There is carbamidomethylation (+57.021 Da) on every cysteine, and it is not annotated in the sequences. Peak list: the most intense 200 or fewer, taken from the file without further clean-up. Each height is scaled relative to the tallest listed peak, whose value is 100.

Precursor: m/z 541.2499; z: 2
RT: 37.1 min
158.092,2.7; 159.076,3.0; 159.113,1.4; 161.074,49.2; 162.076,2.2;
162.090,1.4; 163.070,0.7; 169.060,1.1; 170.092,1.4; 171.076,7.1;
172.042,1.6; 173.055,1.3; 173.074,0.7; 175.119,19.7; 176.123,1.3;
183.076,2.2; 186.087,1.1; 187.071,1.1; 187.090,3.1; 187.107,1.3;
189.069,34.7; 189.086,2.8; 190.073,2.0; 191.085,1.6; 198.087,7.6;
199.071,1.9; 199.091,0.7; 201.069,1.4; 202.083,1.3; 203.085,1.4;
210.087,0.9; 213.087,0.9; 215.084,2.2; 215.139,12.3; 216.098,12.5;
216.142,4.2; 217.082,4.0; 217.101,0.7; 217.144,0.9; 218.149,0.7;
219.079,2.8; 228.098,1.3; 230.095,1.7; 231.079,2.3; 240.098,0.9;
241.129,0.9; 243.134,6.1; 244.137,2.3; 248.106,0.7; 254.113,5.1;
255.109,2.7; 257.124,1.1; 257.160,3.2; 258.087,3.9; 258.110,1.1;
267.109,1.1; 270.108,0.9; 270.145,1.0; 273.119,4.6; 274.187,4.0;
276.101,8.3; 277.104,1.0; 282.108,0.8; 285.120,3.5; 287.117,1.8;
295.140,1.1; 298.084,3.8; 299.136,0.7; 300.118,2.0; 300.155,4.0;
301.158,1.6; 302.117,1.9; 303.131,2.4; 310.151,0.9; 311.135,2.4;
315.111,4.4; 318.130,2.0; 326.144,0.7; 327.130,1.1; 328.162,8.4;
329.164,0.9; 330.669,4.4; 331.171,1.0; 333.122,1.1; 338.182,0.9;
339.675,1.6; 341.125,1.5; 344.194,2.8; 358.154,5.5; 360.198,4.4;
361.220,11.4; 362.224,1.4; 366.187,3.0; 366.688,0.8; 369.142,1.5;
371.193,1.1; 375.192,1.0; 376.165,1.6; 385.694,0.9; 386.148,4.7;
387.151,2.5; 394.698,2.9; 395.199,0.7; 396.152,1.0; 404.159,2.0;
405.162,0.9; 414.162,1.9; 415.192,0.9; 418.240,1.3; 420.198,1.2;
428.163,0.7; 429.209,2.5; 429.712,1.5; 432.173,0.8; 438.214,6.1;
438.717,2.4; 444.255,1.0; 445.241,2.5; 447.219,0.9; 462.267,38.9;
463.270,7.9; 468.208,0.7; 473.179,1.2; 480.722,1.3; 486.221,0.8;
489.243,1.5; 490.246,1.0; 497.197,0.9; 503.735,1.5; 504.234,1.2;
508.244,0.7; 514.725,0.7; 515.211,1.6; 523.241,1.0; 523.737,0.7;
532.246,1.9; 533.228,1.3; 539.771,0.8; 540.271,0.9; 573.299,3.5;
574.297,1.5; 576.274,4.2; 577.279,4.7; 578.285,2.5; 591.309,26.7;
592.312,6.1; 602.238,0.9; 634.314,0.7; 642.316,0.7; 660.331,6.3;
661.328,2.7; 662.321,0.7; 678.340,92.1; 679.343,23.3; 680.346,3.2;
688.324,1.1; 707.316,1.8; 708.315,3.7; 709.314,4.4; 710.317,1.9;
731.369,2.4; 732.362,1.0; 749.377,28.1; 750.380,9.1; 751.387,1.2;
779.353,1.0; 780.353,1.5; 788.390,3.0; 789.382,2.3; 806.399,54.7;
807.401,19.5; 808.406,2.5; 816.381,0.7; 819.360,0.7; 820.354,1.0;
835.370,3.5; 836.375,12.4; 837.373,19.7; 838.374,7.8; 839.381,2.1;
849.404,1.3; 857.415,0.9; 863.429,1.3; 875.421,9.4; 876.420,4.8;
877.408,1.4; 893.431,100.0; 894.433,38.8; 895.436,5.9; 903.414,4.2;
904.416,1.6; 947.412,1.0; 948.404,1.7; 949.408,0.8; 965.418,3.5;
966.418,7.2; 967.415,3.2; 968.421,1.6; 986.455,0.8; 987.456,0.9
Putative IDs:
- GMSGASETSVR (0.99)
Monoisotopic mass: 1080.4870 Da
Precursor error: -1.6 ppm
Neutral mass: 1080.485 Da
Order not fixed by the main ion series: G1-M2
Peak annotations:
* 158.092 = y1-NH3
* 159.076 = int AS
* 159.113 = int SV-CO
* 161.074 = a2
* 162.076 = a2 isotope
* 171.076 = int TS-H2O
* 175.119 = y1
* 176.123 = y1 isotope
* 187.107 = int SV
* 189.069 = b2
* 189.086 = int TS
* 190.073 = b2 isotope
* 191.085 = int MS-CO
* 198.087 = int SGA-H2O
* 199.071 = int SE-H2O
* 199.091 = int SGA-H2O isotope
* 201.069 = int MS-H2O
* 216.098 = int SGA
* 217.082 = int SE
* 217.101 = int SGA isotope
* 219.079 = int MS
* 248.106 = a3
* 257.160 = y2-NH3
* 258.087 = b3-H2O
* 274.187 = y2
* 276.101 = b3
* 277.104 = b3 isotope
* 300.118 = int SET-H2O
* 303.131 = int SGAS
* 315.111 = b4-H2O
* 318.130 = int SET
* 330.669 = y6-H2O^2+
* 331.171 = y6-H2O^2+ isotope
* 333.122 = b4
* 339.675 = y6^2+
* 344.194 = y3-NH3
* 361.220 = y3
* 362.224 = y3 isotope
* 366.187 = y7-H2O^2+
* 366.688 = y7-H2O^2+ isotope
* 375.192 = y7^2+
* 376.165 = a5
* 386.148 = b5-H2O
* 387.151 = b5-H2O isotope
* 394.698 = y8-H2O^2+
* 395.199 = y8-H2O^2+ isotope
* 404.159 = b5
* 405.162 = int SETS
* 438.214 = y9-H2O^2+
* 438.717 = y9-H2O^2+ isotope
* 444.255 = y4-H2O
* 445.241 = y4-NH3
* 447.219 = y9^2+
* 462.267 = y4
* 463.270 = y4 isotope
* 473.179 = b6-H2O
* 503.735 = y10-H2O^2+
* 504.234 = y10-H2O^2+ isotope
* 532.246 = parent-H2O^2+
* 573.299 = y5-H2O
* 591.309 = y5
* 592.312 = y5 isotope
* 660.331 = y6-H2O
* 678.340 = y6
* 679.343 = y6 isotope
* 680.346 = y6 2nd isotope
* 731.369 = y7-H2O
* 749.377 = y7
* 750.380 = y7 isotope
* 751.387 = y7 2nd isotope
* 788.390 = y8-H2O
* 806.399 = y8
* 807.401 = y8 isotope
* 808.406 = y8 2nd isotope
* 875.421 = y9-H2O
* 876.420 = y9-H2O isotope
* 893.431 = y9
* 894.433 = y9 isotope
* 895.436 = y9 2nd isotope

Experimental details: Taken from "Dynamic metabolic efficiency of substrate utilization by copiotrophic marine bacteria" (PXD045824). Species listed for the study: Alteromonas macleodii and Ruegeria pomeroyi DSS-3. Proteins were subjected to digestion with trypsin. The instrument was Orbitrap Fusion.